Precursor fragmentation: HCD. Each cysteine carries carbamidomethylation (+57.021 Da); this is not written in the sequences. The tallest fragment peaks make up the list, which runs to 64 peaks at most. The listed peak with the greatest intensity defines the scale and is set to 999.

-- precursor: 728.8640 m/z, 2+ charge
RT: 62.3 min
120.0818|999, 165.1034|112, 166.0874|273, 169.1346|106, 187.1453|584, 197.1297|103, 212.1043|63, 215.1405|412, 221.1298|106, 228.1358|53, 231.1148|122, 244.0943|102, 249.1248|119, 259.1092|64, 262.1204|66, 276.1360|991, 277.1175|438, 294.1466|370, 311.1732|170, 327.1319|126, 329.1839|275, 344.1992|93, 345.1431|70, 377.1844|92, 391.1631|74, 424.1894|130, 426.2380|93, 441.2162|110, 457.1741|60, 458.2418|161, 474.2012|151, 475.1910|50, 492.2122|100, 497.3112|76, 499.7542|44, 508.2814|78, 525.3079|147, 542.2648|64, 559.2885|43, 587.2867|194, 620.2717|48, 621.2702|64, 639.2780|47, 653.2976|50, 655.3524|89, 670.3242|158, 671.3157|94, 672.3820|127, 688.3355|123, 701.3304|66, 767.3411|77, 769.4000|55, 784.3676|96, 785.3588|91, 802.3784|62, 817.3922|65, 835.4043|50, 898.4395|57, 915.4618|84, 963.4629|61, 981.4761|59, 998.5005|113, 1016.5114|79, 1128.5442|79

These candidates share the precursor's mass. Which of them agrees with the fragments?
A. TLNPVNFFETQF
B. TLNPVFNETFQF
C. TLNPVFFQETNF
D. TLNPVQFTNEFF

B, sequence TLNPVFNETFQF.

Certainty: almost certain
Annotated peaks: imm. F = 120.0818 | y1 = 166.0874 | a2 = 187.1453 | b2-H2O = 197.1297 | int. NP = 212.1043 | b2 = 215.1405 | int. TF-CO = 221.1298 | int. LN = 228.1358 | int. TF-H2O = 231.1148 | int. NE = 244.0943 | int. TF = 249.1248 | int. FN = 262.1204 | y2-H2O = 276.1360 | y2-NH3 = 277.1175 | y2 = 294.1466 | b3-H2O = 311.1732 | int. NET-H2O = 327.1319 | b3 = 329.1839 | int. PVF = 344.1992 | int. NET = 345.1431 | int. TFQ = 377.1844 | int. FNE = 391.1631 | y3-NH3 = 424.1894 | b4 = 426.2380 | y3 = 441.2162 | int. NPVF = 458.2418 | int. FNET = 492.2122 | a5 = 497.3112 | b5-NH3 = 508.2814 | b5 = 525.3079 | y4 = 542.2648 | int. PVFNE = 587.2867 | y5-H2O = 653.2976 | b6-NH3 = 655.3524 | b6 = 672.3820 | int. PVFNET = 688.3355 | y6-H2O = 767.3411 | b7-NH3 = 769.4000 | y6 = 785.3588 | b8-NH3 = 898.4395 | b8 = 915.4618 | b9-H2O = 998.5005 | b9 = 1016.5114 | y9 = 1128.5442